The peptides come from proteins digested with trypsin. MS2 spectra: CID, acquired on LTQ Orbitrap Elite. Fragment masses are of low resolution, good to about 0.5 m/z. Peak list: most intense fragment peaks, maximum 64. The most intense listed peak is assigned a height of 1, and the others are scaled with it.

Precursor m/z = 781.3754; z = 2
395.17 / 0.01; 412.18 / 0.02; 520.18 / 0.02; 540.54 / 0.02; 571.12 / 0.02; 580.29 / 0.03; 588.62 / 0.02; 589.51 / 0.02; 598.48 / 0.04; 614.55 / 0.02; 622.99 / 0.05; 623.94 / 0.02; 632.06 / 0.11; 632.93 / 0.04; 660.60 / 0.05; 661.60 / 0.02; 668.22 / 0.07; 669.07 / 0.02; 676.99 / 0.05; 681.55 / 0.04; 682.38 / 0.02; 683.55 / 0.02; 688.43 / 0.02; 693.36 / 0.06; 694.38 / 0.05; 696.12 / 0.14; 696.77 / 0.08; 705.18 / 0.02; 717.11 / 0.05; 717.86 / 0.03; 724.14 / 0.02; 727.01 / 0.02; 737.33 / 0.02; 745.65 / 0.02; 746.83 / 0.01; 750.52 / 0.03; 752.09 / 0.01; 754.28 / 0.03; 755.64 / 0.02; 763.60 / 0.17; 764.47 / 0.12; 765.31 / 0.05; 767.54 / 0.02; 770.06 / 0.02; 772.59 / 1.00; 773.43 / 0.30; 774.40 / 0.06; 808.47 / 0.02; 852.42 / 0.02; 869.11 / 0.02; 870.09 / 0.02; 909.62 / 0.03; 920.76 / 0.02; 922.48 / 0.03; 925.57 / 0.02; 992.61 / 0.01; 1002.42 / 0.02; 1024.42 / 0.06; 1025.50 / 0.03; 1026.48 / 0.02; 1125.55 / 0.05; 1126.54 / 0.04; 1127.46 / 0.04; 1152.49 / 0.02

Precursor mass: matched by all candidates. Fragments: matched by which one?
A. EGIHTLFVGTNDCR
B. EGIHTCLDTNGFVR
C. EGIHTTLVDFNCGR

EGIHTCLDTNGFVR (B). Matched b and y ions by option: 7 for A, 11 for B and 8 for C.

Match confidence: 99%
Peak assignments: 772.59 precursor-H2O++; 632.06 y11++; 1024.42 y9; 693.36 y6; 1125.55 y10; 1126.54 y10 13C; 1025.50 y9 13C; 754.28 b7; 808.47 y7; 688.43 y12++; 520.18 b5-H2O